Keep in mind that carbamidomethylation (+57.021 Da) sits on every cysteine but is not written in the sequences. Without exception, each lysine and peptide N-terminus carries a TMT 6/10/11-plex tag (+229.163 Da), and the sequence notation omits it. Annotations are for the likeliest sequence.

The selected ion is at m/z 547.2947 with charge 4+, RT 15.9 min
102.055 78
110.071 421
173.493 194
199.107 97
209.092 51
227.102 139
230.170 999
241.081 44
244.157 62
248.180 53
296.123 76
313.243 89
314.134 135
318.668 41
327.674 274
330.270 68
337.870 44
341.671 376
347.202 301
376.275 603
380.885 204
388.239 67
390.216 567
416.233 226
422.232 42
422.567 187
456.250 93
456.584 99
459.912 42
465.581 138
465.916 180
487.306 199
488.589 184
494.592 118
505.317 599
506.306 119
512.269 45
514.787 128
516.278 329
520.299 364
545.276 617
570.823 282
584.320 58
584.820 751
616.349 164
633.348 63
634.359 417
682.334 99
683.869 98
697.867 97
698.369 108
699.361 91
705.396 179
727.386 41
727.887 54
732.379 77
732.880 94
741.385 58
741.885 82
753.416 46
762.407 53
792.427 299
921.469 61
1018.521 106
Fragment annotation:
* 376.275 = y_1 +K
* 505.317 = y_2 +E
* 634.359 = y_3 +E
* 705.396 = y_4 +A
* 792.427 = y_5 +S
* 921.469 = y_6 +E
* 1018.521 = y_7 +P
* 416.233 = b_2 +GE
* 545.276 = b_3 +E
* 682.334 = b_4 +H
* 341.671 = b_4 2+
* 520.299 = b_5 2+ +K
* 347.202 = b_5 3+
* 584.820 = b_6 2+ +E
* 390.216 = b_6 3+
* 633.348 = b_7 2+ +P
* 422.567 = b_7 3+
* 697.867 = b_8 2+ +E
* 465.581 = b_8 3+
* 741.385 = b_9 2+ +S
* 494.592 = b_9 3+
* 487.306 = y_2-H2O
* 244.157 = y_2-H2O 2+
* 616.349 = y_3-H2O
* 732.379 = b_9-H2O 2+
* 388.239 = a_2
* 199.107 = internal EP-CO
* 209.092 = internal EP-H2O
* 227.102 = internal EP
* 296.123 = internal PES-H2O
* 314.134 = internal PES
* 102.055 = immonium E
* 110.071 = immonium H
* 230.170 = tag ion
* 465.916 = b_8 3+ isotope
* 698.369 = b_8 2+ isotope
* 732.880 = b_9-H2O 2+ isotope
* 741.885 = b_9 2+ isotope
Leading candidate: GEEHKEPESAEEK
ID confidence: confident
PTMs: only the fixed ones | Formula: C85[13C]12H155N20[15N]3O33 | Precursor error: +1.2 ppm | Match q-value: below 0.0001 | Measured neutral mass: 2185.150 Da

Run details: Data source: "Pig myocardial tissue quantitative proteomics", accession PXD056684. The material is from Sus scrofa domesticus. Sample conditions: strain: Large White; material: myocardial tissue. Digested with trypsin. Instrument used: Orbitrap Fusion. Fragmentation used: HCD.